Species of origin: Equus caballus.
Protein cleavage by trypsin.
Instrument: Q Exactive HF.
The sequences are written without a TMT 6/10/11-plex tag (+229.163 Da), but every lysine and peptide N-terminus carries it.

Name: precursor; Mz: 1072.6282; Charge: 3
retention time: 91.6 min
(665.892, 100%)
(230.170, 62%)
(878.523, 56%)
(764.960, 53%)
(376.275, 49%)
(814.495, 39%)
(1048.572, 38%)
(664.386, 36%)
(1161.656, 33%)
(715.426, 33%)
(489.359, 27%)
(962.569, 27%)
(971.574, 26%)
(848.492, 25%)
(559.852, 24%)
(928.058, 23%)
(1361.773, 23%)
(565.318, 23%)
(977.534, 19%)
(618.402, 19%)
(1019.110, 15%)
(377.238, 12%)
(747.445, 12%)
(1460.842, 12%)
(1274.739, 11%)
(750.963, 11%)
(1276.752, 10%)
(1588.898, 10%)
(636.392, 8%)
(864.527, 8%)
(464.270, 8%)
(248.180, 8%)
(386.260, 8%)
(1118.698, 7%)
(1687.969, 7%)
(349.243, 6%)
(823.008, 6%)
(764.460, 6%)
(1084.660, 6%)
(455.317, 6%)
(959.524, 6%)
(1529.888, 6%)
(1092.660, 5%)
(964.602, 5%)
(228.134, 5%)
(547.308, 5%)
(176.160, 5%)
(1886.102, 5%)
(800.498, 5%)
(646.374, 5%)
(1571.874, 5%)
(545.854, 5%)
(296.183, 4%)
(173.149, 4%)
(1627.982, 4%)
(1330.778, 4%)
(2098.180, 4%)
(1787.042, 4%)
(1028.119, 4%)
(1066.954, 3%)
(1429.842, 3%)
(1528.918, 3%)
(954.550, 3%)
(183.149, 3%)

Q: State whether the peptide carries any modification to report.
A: No, nothing to report.

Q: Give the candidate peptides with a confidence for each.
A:
1. FSTVPKPDVVVQVSILAETEEIK	very high

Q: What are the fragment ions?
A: y1 (376.28) | y2 (489.36) | y3 (618.40) | y4 (747.45) | y5 (848.49) | y6 (977.53) | y7 (1048.57) | y8 (1161.66) | y9 (1274.74) | y10 (1361.77) | y11 (1460.84) | y12 (1588.90) | y13 (1687.97) | y14 (1787.04) | y15 (1886.10) | y17 (2098.18) | y19^2 (1276.75) | b1 (377.24) | b2 (464.27) | b3 (565.32) | b4 (664.39) | b6 (1118.70) | b6^2 (559.85) | b8 (1330.78) | b8^2 (665.89) | b9 (1429.84) | b9^2 (715.43) | b10 (1528.92) | b10^2 (764.96) | b11 (1627.98) | b11^2 (814.50) | b12^2 (878.52) | b13^2 (928.06) | b14^2 (971.57) | b15^2 (1028.12) | b16^2 (1084.66) | y6-18 (959.52) | y12-17 (1571.87) | b3-18 (547.31) | b4-18 (646.37) | b14-18^2 (962.57) | b15-18^2 (1019.11) | a1 (349.24) | a4 (636.39) | parent-17^3 (1066.95) | internal-VQ (228.13) | internal-PK (455.32) | tag ion (230.17)

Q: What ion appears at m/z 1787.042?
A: The peak at m/z 1787.042 belongs to y14, i.e. the last 14 residues (VVQVSILAETEEIK), charge 1+.

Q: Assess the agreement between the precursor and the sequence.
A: The theoretical m/z is 1072.6297, which gives an error of -1.4 ppm.

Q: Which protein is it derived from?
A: Phosphorylase b kinase regulatory subunit (PHKA1, A0A3Q2IC82), residues 430 to 452.